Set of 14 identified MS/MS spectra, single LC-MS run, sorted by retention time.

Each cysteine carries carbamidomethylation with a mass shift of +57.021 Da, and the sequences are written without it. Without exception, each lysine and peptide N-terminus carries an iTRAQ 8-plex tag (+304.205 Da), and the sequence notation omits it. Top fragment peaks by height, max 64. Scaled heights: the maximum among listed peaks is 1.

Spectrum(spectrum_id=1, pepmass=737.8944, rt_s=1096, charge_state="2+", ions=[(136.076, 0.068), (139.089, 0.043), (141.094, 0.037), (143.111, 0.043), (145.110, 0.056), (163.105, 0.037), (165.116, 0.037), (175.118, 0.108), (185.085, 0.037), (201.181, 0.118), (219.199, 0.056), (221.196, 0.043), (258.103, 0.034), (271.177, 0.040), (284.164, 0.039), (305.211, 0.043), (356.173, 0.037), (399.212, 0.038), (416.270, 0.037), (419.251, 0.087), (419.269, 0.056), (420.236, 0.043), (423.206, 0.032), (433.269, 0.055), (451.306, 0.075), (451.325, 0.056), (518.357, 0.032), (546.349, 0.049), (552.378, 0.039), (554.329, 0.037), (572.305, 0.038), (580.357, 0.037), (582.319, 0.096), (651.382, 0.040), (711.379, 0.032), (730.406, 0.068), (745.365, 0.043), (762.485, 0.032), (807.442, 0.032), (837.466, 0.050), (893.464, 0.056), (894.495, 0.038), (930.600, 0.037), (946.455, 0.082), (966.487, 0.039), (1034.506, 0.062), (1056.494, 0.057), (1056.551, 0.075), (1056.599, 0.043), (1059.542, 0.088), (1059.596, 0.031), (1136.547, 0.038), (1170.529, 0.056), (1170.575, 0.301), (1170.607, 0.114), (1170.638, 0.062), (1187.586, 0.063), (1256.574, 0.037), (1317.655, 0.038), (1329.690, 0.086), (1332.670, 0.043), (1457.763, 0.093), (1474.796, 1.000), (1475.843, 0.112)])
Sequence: NYYSNLQIR
Certainty: very high, 99%
Alternatives: -
Elemental formula: C59[13C]7H103N18[15N]O19
Theoretical neutral mass: 1473.7883 Da
Taxon: Arachis hypogaea
Explained peaks:
175.118 y1 +R
730.406 y6
1056.551 y8 +YY
419.251 b1 +N
582.319 b2 +Y
946.455 b5 +YSN
1059.542 b6 +L
1187.586 b7 +Q
271.177 y2-NH3
1170.575 b7-NH3
554.329 a2
1474.796 p
136.076 imm(Y)
305.211 whole tag

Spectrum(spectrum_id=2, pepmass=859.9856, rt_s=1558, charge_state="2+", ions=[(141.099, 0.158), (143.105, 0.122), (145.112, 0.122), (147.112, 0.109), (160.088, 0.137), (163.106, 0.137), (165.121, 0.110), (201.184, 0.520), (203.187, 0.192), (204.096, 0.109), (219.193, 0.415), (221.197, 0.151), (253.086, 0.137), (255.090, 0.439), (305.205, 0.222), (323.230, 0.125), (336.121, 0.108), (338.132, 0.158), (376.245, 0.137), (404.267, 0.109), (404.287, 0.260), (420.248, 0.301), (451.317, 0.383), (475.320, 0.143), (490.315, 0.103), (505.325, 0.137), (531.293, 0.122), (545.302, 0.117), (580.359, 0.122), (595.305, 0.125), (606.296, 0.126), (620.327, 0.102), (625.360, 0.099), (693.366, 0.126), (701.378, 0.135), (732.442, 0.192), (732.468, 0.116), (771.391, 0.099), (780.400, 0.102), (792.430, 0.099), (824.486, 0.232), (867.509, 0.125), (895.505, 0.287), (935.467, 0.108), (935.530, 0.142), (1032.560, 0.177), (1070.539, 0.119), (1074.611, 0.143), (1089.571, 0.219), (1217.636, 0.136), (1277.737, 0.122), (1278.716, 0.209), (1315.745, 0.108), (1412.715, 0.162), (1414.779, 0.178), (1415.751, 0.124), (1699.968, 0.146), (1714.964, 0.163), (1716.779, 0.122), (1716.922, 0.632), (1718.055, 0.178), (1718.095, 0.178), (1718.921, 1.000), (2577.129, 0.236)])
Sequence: VTINYPFEK
Certainty: high, 90%
Alternatives: -
Elemental formula: C67[13C]14H127N17[15N]2O21
Theoretical neutral mass: 1717.9864 Da
Explained peaks:
451.317 y1 +K
580.359 y2 +E
824.486 y4 +PF
1315.745 y8
404.287 b1 +V
505.325 b2 +T
732.468 b4 +IN
895.505 b5 +Y

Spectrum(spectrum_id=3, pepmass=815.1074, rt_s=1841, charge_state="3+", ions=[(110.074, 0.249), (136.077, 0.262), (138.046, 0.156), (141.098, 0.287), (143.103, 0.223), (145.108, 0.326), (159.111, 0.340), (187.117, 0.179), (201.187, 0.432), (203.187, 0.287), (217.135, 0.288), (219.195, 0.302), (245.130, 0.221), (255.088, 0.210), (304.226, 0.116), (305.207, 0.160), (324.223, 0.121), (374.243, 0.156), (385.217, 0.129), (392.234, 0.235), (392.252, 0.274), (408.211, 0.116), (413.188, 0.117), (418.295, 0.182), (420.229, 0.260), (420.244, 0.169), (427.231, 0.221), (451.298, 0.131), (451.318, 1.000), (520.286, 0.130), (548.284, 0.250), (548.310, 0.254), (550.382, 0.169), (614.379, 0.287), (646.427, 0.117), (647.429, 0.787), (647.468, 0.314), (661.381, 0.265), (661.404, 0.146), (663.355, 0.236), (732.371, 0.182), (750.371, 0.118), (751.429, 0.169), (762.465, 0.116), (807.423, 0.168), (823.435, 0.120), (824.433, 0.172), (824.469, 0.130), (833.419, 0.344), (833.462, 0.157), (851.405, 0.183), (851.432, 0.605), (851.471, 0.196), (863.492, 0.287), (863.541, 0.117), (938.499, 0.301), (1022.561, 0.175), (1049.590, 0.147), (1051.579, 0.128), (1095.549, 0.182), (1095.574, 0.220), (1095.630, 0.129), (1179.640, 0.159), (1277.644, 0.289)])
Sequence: SPSSSTPFLSVSVTDPVK
Certainty: high, 90%
Alternatives: -
Elemental formula: C95[13C]14H179N25[15N]2O35
Theoretical neutral mass: 2442.3467 Da
Taxon: Arachis hypogaea
Explained peaks:
451.318 y1 +K
550.382 y2 +V
647.429 y3 +P
324.223 y3++
762.465 y4 +D
392.252 b1 +S
663.355 b4 +PSS
851.432 b6 +ST
1095.574 b8 +PF
732.371 b5-H2O
833.419 b6-H2O
1277.644 b10-H2O

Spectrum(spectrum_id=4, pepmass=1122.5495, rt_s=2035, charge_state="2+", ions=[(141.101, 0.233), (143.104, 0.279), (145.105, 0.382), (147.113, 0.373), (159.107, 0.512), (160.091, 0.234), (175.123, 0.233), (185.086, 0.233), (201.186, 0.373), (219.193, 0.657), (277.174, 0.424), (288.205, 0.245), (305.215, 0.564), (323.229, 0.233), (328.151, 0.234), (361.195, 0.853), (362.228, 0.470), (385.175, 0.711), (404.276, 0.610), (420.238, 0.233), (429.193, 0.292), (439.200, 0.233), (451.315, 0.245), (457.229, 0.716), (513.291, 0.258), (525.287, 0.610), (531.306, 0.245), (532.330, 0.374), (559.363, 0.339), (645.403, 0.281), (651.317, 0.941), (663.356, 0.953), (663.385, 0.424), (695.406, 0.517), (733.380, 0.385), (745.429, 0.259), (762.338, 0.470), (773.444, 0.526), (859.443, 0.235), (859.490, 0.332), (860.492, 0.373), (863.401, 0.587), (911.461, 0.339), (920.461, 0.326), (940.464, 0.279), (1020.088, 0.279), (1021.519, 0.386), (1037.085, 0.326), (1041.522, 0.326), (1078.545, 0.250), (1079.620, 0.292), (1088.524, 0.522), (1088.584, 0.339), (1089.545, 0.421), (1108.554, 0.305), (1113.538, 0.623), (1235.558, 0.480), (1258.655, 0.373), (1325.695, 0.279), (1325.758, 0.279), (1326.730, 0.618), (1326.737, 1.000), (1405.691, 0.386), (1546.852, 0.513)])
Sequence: GYGIGSTTDGGDNWALSLR
Certainty: high, 90%
Alternatives: -
Elemental formula: C90[13C]7H150N27[15N]O33
Theoretical neutral mass: 2243.1125 Da
Explained peaks:
288.205 y2 +LR
559.363 y5 +ALS
745.429 y6 +W
859.490 y7 +N
1405.691 y13
362.228 b1 +G
525.287 b2 +Y
695.406 b4 +GI
1113.538 p-H2O++
305.215 whole tag

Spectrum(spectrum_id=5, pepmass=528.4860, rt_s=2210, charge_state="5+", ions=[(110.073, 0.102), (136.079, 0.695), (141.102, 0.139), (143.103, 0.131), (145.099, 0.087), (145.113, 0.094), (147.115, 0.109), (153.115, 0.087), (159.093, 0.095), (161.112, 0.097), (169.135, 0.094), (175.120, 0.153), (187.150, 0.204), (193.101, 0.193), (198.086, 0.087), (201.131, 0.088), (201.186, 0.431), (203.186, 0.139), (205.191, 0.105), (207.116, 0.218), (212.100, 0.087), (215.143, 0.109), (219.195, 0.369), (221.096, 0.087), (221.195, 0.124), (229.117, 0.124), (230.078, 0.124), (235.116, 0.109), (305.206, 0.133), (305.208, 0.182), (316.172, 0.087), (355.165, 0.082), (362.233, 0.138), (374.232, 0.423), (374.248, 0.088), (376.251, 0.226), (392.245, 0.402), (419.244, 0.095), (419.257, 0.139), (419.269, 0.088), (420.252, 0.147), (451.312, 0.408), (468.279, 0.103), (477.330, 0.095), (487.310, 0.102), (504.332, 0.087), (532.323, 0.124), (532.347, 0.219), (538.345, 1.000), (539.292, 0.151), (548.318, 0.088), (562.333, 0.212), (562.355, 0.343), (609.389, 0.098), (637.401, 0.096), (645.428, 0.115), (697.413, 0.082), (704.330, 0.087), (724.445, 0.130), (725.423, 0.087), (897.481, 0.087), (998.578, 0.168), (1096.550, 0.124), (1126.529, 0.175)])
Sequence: SLGYGDNDITLVSFQSVSK
Certainty: high, 90%
Alternatives: -
Elemental formula: C103[13C]14H188N28[15N]2O38
Theoretical neutral mass: 2637.4111 Da
Explained peaks:
451.312 y1 +K
538.345 y2 +S
724.445 y4 +SV
392.245 b1 +S
562.355 b3 +LG
725.423 b4 +Y
1126.529 b8
487.310 b2-H2O
477.330 a2
697.413 a4

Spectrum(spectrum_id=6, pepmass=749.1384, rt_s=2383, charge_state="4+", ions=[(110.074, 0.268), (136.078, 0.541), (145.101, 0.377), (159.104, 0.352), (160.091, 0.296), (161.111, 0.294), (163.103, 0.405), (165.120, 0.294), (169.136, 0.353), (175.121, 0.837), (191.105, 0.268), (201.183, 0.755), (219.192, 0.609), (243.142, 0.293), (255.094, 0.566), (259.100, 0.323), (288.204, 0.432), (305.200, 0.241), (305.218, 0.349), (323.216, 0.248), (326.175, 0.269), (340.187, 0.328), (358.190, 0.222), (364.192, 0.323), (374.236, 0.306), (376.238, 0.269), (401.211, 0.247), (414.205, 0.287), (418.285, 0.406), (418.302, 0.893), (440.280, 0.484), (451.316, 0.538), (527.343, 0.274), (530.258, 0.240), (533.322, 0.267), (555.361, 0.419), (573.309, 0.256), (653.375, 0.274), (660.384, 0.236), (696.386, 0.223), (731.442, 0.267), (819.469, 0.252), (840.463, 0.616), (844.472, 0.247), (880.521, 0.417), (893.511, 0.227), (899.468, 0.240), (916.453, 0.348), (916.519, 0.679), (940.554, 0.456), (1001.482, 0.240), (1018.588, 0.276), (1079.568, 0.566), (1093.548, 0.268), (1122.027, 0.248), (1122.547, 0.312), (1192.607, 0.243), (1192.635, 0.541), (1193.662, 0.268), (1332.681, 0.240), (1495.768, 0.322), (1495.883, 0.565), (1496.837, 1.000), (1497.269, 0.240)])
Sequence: LHPVEIFYTQEPERDYLEAAIR
Certainty: high, 90%
Alternatives: -
Elemental formula: C130[13C]7H209N34[15N]O40
Theoretical neutral mass: 2992.5601 Da
Explained peaks:
175.121 y1 +R
288.204 y2 +I
1332.681 y11
418.302 b1 +L
555.361 b2 +H
376.238 b4++ +PV
880.521 b5 +E
110.074 imm(H)
136.078 imm(Y)

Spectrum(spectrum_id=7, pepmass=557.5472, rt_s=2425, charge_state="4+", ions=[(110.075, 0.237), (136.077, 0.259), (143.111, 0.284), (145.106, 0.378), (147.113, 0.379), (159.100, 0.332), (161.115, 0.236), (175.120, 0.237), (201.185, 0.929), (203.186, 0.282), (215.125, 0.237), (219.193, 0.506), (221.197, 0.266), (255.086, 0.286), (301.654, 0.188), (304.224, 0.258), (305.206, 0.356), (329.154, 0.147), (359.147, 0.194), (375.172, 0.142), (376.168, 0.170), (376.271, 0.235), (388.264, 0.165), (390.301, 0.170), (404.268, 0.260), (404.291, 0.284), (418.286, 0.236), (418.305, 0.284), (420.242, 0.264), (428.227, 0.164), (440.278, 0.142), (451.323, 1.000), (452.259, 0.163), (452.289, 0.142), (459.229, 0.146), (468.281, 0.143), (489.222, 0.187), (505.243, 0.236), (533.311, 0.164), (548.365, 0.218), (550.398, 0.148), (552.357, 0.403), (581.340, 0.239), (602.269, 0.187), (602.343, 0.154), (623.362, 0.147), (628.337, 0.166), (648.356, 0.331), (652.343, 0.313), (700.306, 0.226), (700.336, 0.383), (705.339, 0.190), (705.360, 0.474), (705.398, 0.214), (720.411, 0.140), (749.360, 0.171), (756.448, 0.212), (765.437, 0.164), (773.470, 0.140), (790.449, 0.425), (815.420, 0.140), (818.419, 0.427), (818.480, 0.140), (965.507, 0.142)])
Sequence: VEDGIFGTSGGFGFTK
Certainty: high, 90%
Alternatives: -
Elemental formula: C88[13C]14H155N23[15N]2O30
Theoretical neutral mass: 2226.1782 Da
Explained peaks:
451.323 y1 +K
552.357 y2 +T
756.448 y4 +GF
452.259 y5++ +F
404.268 b1 +V
533.311 b2 +E
648.356 b3 +D
705.360 b4 +G
965.507 b6 +IF
305.206 whole tag

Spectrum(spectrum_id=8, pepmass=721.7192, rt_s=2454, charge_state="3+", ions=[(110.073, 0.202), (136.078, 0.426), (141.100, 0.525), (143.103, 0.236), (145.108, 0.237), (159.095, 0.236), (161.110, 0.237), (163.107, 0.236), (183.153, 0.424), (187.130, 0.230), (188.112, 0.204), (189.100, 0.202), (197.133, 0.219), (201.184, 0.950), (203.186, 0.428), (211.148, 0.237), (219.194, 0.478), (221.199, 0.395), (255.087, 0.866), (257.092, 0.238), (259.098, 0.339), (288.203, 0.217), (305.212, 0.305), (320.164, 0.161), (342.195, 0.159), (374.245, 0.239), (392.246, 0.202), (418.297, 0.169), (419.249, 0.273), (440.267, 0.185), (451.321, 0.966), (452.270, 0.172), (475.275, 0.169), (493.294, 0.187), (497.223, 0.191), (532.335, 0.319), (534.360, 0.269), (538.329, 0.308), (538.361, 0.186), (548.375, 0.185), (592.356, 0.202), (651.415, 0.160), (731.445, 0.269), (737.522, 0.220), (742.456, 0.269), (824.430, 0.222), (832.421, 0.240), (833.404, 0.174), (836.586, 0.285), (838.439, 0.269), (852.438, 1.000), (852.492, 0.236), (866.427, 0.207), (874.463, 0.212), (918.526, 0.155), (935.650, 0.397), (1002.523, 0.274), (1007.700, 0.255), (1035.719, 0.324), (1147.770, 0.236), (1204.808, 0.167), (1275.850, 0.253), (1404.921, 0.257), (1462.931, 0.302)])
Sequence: STVEMPLVEMGFSK
Certainty: very high, 99%
Alternatives: -
Elemental formula: C82[13C]14H159N21[15N]2O28S2
Theoretical neutral mass: 2162.1577 Da
Taxon: Arachis hypogaea
Explained peaks:
451.321 y1 +K
538.361 y2 +S
1002.523 y6
392.246 b1 +S
493.294 b2 +T
592.356 b3 +V
852.438 b5 +EM
475.275 b2-H2O
305.212 whole tag

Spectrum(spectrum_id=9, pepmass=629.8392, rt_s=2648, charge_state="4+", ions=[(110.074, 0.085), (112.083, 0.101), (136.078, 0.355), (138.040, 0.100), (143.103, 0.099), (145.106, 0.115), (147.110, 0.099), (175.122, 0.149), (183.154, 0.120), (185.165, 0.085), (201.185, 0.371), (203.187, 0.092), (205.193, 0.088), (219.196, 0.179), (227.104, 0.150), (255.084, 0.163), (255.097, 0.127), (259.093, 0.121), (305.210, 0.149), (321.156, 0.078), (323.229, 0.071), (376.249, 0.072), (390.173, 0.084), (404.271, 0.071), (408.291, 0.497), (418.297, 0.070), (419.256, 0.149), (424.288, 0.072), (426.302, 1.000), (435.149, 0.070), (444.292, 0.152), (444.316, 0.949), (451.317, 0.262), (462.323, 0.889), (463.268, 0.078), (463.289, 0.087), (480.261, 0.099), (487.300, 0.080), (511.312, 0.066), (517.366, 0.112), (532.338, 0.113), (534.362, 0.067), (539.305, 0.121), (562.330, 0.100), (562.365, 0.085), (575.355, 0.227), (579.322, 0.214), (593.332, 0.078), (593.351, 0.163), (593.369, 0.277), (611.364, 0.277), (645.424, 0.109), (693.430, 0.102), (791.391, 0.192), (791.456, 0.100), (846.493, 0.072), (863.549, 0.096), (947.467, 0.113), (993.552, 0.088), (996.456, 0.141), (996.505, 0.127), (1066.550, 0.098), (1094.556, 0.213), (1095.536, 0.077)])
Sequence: SFHDVGFPEYVLQEIK
Certainty: high, 90%
Alternatives: -
Elemental formula: C104[13C]14H178N26[15N]2O32
Theoretical neutral mass: 2515.3572 Da
Explained peaks:
451.317 y1 +K
539.305 b2 +SF
791.391 b4 +HD
1094.556 b7 +VGF
511.312 a2
110.074 imm(H)
136.078 imm(Y)

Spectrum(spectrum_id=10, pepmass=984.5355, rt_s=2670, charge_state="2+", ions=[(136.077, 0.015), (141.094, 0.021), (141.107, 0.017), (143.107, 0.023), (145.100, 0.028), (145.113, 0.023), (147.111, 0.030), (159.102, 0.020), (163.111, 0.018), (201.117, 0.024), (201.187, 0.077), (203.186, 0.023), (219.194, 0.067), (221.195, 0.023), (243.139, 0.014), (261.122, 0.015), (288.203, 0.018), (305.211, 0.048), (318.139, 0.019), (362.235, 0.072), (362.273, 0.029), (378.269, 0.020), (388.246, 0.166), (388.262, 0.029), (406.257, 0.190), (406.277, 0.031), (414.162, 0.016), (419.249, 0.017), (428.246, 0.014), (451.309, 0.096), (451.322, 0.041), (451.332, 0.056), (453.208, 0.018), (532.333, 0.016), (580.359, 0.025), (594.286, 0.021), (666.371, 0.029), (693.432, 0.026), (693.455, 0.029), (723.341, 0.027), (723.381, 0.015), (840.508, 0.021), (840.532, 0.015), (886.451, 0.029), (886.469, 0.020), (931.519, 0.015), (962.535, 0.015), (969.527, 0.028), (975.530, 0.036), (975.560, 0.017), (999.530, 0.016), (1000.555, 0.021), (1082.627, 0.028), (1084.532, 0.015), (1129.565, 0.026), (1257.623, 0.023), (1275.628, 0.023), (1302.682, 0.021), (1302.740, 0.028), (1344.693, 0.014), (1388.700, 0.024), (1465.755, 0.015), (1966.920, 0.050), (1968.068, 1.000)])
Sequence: TPYGYLEFLEK
Certainty: very high, 99%
Alternatives: -
Elemental formula: C80[13C]14H142N18[15N]2O25
Theoretical neutral mass: 1967.0865 Da
Explained peaks:
451.322 y1 +K
580.359 y2 +E
693.455 y3 +L
840.508 y4 +F
1082.627 y6 +LE
1302.740 y8 +GY
406.257 b1 +T
666.371 b3 +PY
886.469 b5 +GY
999.530 b6 +L
1257.623 b8-H2O
378.269 a1
975.560 p-H2O++
136.077 imm(Y)
305.211 whole tag

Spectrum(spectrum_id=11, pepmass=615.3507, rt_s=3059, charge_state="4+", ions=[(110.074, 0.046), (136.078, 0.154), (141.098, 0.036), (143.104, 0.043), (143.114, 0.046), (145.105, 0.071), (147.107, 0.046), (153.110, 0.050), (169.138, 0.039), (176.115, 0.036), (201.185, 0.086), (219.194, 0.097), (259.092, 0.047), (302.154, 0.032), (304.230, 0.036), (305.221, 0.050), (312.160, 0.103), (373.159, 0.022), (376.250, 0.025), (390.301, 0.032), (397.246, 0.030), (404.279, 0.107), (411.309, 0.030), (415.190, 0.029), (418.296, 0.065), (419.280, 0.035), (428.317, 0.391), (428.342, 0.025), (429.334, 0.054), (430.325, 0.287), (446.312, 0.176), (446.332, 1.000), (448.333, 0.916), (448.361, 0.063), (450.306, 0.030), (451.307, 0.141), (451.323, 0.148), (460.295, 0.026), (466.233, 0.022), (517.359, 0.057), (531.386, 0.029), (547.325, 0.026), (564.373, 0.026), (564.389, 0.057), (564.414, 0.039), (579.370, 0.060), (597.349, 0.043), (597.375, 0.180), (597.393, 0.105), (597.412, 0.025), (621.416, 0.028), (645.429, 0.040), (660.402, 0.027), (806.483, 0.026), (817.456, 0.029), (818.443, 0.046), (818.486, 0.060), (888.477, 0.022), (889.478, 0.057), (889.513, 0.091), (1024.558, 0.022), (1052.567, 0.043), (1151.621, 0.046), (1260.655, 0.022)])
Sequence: VIEGDAYVFATPVDILK
Certainty: high, 90%
Alternatives: -
Elemental formula: C101[13C]14H184N24[15N]2O32
Theoretical neutral mass: 2457.3980 Da
Explained peaks:
451.323 y1 +K
404.279 b1 +V
517.359 b2 +I
818.443 b5 +EGD
889.478 b6 +A
1052.567 b7 +Y
1151.621 b8 +V
1024.558 a7
136.078 imm(Y)

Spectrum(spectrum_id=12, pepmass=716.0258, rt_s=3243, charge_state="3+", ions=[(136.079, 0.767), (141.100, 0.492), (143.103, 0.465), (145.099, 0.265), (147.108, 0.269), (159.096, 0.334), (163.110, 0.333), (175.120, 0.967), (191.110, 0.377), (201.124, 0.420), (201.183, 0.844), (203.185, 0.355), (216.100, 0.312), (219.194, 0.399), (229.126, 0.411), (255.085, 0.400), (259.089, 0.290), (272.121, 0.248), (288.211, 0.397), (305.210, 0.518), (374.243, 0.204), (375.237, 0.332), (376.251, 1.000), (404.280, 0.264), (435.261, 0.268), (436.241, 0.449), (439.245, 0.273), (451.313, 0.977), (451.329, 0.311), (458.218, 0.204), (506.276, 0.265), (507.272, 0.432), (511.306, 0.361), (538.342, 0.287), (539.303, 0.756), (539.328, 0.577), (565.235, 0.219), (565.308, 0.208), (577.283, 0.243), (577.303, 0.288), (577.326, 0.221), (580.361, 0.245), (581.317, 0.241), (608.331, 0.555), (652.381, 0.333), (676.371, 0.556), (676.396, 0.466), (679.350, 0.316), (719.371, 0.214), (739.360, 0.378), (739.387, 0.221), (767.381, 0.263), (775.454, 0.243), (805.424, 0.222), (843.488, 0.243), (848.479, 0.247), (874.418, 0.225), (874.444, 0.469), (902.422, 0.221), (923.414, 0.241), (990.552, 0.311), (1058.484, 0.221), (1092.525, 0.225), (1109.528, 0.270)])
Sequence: MATMFNGVTNVVAMSLR
Certainty: high, 90%
Alternatives: -
Elemental formula: C85[13C]7H156N25[15N]O26S3
Theoretical neutral mass: 2145.1051 Da
Explained peaks:
175.120 y1 +R
375.237 y3 +SL
506.276 y4 +M
577.303 y5 +A
676.371 y6 +V
775.454 y7 +V
990.552 y9 +TN
608.331 b3 +MAT
739.387 b4 +M
436.241 y8-H2O++
565.308 y11-NH3++

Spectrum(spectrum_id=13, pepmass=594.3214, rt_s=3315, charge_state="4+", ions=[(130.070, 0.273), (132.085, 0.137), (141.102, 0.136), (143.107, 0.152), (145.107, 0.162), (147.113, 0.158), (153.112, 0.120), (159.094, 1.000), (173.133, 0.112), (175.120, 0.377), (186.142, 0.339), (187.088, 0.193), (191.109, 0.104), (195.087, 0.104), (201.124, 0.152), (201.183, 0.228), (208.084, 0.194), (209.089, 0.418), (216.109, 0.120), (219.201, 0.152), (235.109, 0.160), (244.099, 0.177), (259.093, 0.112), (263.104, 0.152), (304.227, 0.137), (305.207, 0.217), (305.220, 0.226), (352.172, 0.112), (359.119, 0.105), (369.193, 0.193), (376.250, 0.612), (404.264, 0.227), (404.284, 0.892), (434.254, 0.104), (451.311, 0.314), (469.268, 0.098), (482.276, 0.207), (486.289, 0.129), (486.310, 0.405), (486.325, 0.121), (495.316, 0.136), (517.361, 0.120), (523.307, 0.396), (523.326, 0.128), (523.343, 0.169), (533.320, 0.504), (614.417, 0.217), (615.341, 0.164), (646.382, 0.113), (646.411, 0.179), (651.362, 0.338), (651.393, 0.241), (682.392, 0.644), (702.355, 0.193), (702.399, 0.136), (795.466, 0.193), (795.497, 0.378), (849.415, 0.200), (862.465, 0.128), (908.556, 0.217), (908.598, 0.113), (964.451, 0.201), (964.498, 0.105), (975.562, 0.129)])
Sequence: AFAGWGTNEDLIISILGHR
Certainty: very high, 99%
Alternatives: -
Elemental formula: C101[13C]7H168N29[15N]O30
Theoretical neutral mass: 2373.2748 Da
Explained peaks:
175.120 y1 +R
369.193 y3 +GH
482.276 y4 +L
682.392 y6 +SI
795.497 y7 +I
908.556 y8 +I
862.465 y15++
376.250 b1 +A
523.326 b2 +F
352.172 y3-NH3
495.316 a2
359.119 internal NED
159.094 imm(W)

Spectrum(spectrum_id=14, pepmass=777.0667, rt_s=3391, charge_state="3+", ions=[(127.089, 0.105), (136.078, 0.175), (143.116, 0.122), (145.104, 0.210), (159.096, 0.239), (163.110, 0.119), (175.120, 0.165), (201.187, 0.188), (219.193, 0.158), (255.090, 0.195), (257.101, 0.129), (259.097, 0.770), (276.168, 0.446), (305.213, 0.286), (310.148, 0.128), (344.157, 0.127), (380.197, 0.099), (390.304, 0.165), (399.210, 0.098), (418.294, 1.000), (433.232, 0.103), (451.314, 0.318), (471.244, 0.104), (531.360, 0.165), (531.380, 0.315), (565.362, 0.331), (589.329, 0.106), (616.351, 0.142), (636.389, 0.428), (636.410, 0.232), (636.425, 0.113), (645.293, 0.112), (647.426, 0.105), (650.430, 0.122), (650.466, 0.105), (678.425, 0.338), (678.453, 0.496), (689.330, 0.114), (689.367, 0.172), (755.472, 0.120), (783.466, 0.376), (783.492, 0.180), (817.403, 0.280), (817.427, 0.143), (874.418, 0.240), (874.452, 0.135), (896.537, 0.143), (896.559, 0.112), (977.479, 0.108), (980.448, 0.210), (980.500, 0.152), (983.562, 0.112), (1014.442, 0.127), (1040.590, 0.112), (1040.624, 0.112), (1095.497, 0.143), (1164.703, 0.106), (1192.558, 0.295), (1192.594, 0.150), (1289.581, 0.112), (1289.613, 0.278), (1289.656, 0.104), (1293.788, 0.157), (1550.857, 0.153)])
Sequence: IFAFLSGPPDYGAGQLDTR
Certainty: very high, 99%
Alternatives: -
Elemental formula: C100[13C]7H161N26[15N]O31
Theoretical neutral mass: 2328.2057 Da
Taxon: Arachis hypogaea
Explained peaks:
175.120 y1 +R
276.168 y2 +T
689.367 y6
817.427 y8 +GA
1095.497 y10 +DY
1192.558 y11 +P
1289.613 y12 +P
418.294 b1 +I
565.362 b2 +F
636.410 b3 +A
783.466 b4 +F
896.559 b5 +L
1040.624 b7 +SG
874.418 y17-NH3++
390.304 a1
136.078 imm(Y)
305.213 whole tag

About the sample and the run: This one is from Arachis hypogaea. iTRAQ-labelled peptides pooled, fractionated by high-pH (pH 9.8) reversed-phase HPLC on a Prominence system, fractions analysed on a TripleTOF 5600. Sample details: run type: fraction series; material: shell; extract: high-pH reversed-phase peptide fraction; itraq channels: mixed treatment conditions. Digestion was done with trypsin. Spectrometer: TripleTOF 5600.